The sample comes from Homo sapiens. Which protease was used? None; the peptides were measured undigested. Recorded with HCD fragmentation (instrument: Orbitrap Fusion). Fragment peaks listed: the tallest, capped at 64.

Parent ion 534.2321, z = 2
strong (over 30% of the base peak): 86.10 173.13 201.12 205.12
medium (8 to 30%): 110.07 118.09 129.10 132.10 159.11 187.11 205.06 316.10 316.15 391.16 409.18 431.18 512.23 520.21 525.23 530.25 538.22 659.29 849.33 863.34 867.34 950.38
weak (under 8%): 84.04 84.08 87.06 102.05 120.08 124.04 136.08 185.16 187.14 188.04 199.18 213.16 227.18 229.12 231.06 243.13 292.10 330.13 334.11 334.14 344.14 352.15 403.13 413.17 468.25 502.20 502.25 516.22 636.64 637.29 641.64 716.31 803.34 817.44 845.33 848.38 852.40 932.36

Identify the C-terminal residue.
V, valine.

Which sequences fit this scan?
SLDDVEGM(+15.99)SV
Match confidence: very high

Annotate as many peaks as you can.
a2 (173.13), imm L/I (86.10), b2 (201.12), y2 (205.12), y1 (118.09), y5 (538.22), p-H2O^2 (525.23), y4 (409.18), b5 (530.25), b6 (659.29), b4 (431.18), b8 (863.34), y2-H2O (187.11), y4-H2O (391.16), int(GM(+15.99)) (205.06), b9 (950.38), b3 (316.15), y5-H2O (520.21), int(EGM(+15.99)-H2O) (316.10), y8 (867.34), b5-H2O (512.23), y8-H2O (849.33), imm E (102.05), int(LD) (229.12), a5 (502.25), imm E-H2O (84.04), y6 (637.29), b9-H2O (932.36), int(EGM(+15.99)) (334.11), int(GM(+15.99)S) (292.10), b8-H2O (845.33), y8-CH4SO (803.34), b7 (716.31), b4-H2O (413.17), int(DD) (231.06), int(DDV) (330.13), y3-H2O (334.14), y3 (352.15), int(LDD) (344.14)

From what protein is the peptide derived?
E3 ubiquitin-protein ligase RNF34 (RNF34, Q969K3), residues 260 to 269.

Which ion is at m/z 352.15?
mz=352.15; ion=y3; description=the last 3 residues (MSV), charge 1+

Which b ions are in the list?
b2, b3, b4, b5, b6, b7, b8 and b9.

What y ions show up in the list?
y1, y2, y3, y4, y5, y6 and y8.